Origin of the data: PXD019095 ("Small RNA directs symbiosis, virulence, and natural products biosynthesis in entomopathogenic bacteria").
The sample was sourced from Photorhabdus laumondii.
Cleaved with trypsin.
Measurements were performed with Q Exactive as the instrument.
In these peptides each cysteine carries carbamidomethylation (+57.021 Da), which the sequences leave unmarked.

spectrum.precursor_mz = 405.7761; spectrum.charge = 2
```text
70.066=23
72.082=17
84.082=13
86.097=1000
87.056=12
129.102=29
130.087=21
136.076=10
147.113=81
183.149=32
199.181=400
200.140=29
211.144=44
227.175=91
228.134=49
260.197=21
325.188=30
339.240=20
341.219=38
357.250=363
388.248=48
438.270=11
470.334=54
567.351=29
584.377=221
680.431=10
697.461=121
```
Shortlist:
- LLNLPLK: 99%
Mods: none; Molecular formula: C39H71N9O9; Calculated mass: 809.5375 Da; Cleavages seen: 6 of 6
Peaks accounted for: 147.113 y1; 260.197 y2; 357.250 y3; 470.334 y4; 584.377 y5; 697.461 y6; 227.175 b2; 341.219 b3; 129.102 y1-18; 130.087 y1-17; 339.240 y3-18; 567.351 y5-17; 680.431 y6-17; 199.181 a2; 183.149 int. LP-28; 200.140 int. LN-28; 211.144 int. LP; 228.134 int. LN; 325.188 int. NLP; 438.270 int. LNLP; 70.066 imm(P); 84.082 imm(K-17); 86.097 imm(L/I); 87.056 imm(N)